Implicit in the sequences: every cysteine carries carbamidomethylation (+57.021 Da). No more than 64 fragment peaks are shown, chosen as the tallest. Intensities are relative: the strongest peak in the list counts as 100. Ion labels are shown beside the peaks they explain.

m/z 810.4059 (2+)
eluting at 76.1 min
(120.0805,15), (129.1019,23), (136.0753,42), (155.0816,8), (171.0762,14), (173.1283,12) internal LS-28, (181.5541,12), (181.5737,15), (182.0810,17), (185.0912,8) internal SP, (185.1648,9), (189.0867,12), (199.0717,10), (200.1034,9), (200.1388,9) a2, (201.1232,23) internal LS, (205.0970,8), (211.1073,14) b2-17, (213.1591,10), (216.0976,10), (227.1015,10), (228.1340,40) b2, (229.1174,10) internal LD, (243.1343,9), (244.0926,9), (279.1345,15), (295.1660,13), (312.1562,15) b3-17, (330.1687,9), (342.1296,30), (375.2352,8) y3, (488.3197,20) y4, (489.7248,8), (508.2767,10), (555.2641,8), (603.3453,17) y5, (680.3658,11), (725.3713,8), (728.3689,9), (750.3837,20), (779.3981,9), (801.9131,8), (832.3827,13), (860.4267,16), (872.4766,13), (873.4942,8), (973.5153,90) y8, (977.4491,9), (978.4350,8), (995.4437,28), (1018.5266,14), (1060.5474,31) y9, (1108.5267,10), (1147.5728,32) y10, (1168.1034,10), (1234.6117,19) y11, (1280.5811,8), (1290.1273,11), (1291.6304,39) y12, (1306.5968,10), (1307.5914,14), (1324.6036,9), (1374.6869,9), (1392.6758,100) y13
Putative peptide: VQTGSSSPCLDLSRL
Conf.: 0.99
Molecular formula: C66H114N20O25S
Calculated monoisotopic mass: 1618.7985 Da
Mass error: -0.8 ppm
Source protein: 4'-phosphopantetheine phosphatase (PANK4, Q9NVE7)
Order not shown by the fragments: V1-Q2, P8-L10, S13-L15

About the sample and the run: The sample under study is from Homo sapiens. The protease here was chymotrypsin. Fragmentation by HCD; spectra measured on Orbitrap Eclipse.